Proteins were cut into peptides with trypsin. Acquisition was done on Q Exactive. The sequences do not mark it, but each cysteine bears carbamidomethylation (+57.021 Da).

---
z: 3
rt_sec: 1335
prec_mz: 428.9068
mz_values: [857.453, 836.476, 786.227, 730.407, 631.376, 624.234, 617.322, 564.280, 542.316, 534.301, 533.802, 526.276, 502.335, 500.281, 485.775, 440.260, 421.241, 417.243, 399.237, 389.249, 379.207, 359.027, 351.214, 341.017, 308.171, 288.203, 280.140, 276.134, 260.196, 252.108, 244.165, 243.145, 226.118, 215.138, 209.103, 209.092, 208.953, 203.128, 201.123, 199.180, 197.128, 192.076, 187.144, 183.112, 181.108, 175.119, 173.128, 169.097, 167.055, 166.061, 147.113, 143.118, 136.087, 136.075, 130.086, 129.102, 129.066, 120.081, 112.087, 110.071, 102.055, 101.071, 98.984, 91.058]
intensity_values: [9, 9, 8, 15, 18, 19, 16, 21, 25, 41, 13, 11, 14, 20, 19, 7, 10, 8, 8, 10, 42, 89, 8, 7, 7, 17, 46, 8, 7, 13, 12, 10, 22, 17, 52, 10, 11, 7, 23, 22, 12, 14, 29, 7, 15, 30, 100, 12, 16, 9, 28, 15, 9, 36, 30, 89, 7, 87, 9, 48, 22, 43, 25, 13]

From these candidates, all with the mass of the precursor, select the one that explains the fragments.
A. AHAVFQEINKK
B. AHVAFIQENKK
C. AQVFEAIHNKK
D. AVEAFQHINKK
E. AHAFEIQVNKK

It's A: AHAVFQEINKK. b and y ions that find a matching peak: 8 for A, 6 for B, 2 for C, 3 for D and 4 for E.

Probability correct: 0.99
Interpreted peaks: imm(Q) 101.07 | imm(E) 102.06 | imm(H) 110.07 | imm(F) 120.08 | y1-H2O 129.10 | y1-NH3 130.09 | y1 147.11 | a2 181.11 | b2 209.10 | b3 280.14 | HAV internal 308.17 | a4 351.21 | b4 379.21 | y3 389.25 | y4 502.34 | b5 526.28 | y5 631.38